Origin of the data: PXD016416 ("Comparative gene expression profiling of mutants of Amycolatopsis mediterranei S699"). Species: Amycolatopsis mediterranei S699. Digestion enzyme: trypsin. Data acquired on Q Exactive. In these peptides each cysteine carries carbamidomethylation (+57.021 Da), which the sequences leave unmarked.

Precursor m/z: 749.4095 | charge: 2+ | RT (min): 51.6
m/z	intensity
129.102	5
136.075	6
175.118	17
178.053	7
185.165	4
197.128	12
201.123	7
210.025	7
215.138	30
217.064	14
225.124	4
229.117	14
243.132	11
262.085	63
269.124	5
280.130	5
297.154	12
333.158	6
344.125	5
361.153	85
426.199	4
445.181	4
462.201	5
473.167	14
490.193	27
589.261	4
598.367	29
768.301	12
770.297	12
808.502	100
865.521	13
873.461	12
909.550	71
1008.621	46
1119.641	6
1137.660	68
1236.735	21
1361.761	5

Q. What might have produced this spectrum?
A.
* M[+15.9949]NVEVTPLPGIGVR (very high, 99%)

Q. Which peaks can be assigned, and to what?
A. 808.50 = y(8)+ | 361.15 = b(3)+ | 909.55 = y(9)+ | 1137.66 = y(11)+ | 262.09 = b(2)+ | 1008.62 = y(10)+ | 598.37 = y(6)+ | 490.19 = b(4)+ | 1236.74 = y(12)+ | 175.12 = y(1)+ | 473.17 = b(4)-NH3+ | 229.12 = internal-VE | 297.15 = b(3)-CH4SO+ | 201.12 = internal-VT | 1119.64 = y(11)-H2O+ | 333.16 = a(3)+ | 344.13 = b(3)-NH3+ | 462.20 = a(4)+ | 589.26 = b(5)+ | 426.20 = b(4)-CH4SO+

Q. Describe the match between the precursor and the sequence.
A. Expected m/z 749.4083; deviation +1.6 ppm.

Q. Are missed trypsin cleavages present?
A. Missed cleavages: none.

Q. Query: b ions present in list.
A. b2, b3, b4 and b5.